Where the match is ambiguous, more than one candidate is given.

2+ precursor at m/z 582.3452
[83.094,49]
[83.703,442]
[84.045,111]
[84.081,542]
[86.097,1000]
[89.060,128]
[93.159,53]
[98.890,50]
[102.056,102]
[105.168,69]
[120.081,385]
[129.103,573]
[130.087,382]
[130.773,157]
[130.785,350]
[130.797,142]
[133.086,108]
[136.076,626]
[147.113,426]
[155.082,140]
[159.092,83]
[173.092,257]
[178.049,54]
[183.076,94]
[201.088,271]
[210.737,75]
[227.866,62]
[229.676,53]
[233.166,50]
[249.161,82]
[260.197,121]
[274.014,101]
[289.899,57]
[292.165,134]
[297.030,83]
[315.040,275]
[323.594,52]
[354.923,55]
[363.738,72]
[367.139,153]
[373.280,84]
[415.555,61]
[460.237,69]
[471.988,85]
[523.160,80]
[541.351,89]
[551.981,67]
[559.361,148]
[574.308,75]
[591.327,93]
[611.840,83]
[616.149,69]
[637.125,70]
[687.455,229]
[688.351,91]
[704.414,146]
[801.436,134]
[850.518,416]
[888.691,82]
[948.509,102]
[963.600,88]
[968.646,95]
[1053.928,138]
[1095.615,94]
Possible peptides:
#1 EALYKWLLK (0.99)
Elemental formula: C58H90N12O13
Calculated monoisotopic mass: 1162.6750 Da
Explained intensity: 55%
Cleavages seen: 7 of 8
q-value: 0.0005
Protein: Nuclear receptor coactivator 4 (NCOA4, Q13772)
Protein's organism: Homo sapiens
Peak labels: 147.113 = y1 +K | 260.197 = y2 +L | 373.280 = y3 +L | 559.361 = y4 +W | 687.455 = y5 +K | 850.518 = y6 +Y | 963.600 = y7 +L | 201.088 = b2 +EA | 129.103 = y1-H2O | 130.087 = y1-NH3 | 541.351 = y4-H2O | 183.076 = b2-H2O | 102.056 = a1 | 173.092 = a2 | 292.165 = int(YK) | 591.327 = int(LYKW) | 84.045 = imm E-H2O | 84.081 = imm K-NH3 | 86.097 = imm L/I | 136.076 = imm Y | 159.092 = imm W

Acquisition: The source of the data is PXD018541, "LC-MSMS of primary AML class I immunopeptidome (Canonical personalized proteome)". The sample is from Homo sapiens. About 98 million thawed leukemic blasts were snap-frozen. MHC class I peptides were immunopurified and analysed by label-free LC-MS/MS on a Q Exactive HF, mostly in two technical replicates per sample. Sample details: material: leukemic blasts; clinical group: acute myeloid leukemia; extract: MHC class I peptides. These peptides were analyzed without prior protease digestion. Data were collected on Q Exactive HF.